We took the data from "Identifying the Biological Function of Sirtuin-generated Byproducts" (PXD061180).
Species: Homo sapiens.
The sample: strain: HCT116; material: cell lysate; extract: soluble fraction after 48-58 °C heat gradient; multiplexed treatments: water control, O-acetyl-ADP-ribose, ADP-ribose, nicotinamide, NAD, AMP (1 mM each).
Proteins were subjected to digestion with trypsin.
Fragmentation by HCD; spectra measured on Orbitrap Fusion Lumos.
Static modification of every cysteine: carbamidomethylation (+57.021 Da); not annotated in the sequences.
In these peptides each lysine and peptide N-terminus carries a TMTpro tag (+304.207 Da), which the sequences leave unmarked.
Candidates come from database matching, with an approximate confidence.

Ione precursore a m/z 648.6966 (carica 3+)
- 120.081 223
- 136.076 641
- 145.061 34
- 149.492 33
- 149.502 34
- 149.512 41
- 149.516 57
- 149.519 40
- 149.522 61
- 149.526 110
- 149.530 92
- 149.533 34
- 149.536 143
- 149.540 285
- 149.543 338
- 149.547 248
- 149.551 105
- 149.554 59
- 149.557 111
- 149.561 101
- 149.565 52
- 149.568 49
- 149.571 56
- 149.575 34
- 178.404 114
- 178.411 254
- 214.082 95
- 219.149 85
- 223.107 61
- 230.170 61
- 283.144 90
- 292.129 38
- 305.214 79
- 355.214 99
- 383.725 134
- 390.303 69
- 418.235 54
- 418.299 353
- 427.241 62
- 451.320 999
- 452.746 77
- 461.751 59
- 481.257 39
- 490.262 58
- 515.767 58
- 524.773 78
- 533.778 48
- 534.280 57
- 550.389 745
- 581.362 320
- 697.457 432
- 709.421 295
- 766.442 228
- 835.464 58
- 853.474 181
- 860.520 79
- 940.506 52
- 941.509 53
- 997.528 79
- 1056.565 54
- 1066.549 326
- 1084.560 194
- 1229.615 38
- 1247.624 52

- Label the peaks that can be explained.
  451.320 is y1 | 550.389 is y2 | 697.457 is y3 | 860.520 is y4 | 418.299 is b1 | 581.362 is b2 | 709.421 is b3 | 766.442 is b4 | 853.474 is b5 | 940.506 is b6 | 997.528 is b7 | 1084.560 is b8 | 1247.624 is b9 | 835.464 is b5-18 | 1066.549 is b8-18 | 1229.615 is b9-18 | 390.303 is a1 | 1056.565 is a8 | 145.061 is int. GS | 292.129 is int. YQ | 120.081 is immonium F | 136.076 is immonium Y | 305.214 is tag ion | 941.509 is b6+i

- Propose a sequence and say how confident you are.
  1. IYQGSSGSYFVK [99%]